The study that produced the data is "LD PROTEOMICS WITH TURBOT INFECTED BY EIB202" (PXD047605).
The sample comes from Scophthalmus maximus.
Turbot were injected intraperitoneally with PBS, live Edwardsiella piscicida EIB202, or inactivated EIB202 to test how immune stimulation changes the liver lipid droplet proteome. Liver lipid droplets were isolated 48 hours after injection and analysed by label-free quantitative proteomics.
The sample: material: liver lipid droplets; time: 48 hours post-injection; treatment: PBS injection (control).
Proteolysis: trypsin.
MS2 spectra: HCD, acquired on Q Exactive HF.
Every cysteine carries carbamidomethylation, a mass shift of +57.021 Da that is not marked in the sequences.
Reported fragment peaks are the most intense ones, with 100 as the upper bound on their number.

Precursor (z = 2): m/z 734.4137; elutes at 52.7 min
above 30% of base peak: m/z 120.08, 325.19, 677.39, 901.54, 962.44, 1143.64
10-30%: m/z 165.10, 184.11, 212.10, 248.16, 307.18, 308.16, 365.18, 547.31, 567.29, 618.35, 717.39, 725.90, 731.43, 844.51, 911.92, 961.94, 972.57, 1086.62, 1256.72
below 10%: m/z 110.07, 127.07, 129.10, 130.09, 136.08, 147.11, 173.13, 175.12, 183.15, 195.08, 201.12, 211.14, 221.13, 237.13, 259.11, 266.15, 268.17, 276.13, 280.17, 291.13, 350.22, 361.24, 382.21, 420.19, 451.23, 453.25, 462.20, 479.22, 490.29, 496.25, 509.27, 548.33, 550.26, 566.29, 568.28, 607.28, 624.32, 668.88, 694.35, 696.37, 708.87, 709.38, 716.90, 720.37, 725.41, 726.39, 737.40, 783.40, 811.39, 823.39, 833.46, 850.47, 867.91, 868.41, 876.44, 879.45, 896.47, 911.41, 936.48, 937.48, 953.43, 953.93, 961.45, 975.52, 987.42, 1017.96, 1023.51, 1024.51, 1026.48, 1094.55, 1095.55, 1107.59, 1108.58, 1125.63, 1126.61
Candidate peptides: {"NPLGNAGLLAGELTK": "confident"}
Modified residues: none | Chemical formula: C64H110N18O21 | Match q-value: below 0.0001 | Observed mass: 1466.813 Da | Stretches of unproven order: none
Marked peaks:
| m/z | ion |
|---|---|
| 1143.64 | y(12) |
| 901.54 | y(9) |
| 325.19 | b(3) |
| 677.39 | y(14)^2 |
| 308.16 | b(3)-NH3 |
| 972.57 | y(10) |
| 212.10 | b(2) |
| 731.43 | y(7) |
| 618.35 | y(6) |
| 1086.62 | y(11) |
| 547.31 | y(5) |
| 1256.72 | y(13) |
| 307.18 | b(3)-H2O |
| 248.16 | y(2) |
| 567.29 | b(6) |
| 365.18 | b(4)-NH3 |
| 725.90 | precursor-NH3^2 |
| 844.51 | y(8) |
| 184.11 | a(2) |
| 382.21 | b(4) |
| 725.41 | precursor-H2O^2 |
| 550.26 | b(6)-NH3 |
| 147.11 | y(1) |
| 183.15 | internal PL-CO |
| 361.24 | y(3) |
| 195.08 | b(2)-NH3 |
| 479.22 | b(5)-NH3 |
| 1126.61 | y(12)-NH3 |
| 129.10 | y(1)-H2O |
| 496.25 | b(5) |
| 720.37 | b(8)-NH3 |
| 668.88 | y(14)-NH3^2 |
| 607.28 | b(7)-NH3 |
| 211.14 | internal PL |
| 268.17 | internal PLG |
| 490.29 | y(4) |
| 1107.59 | b(12) |
| 130.09 | y(1)-NH3 |
| 737.40 | b(8) |
| 833.46 | b(9)-NH3 |
| 1125.63 | y(12)-H2O |
| 453.25 | internal PLGNA |
| 850.47 | b(9) |
| 624.32 | b(7) |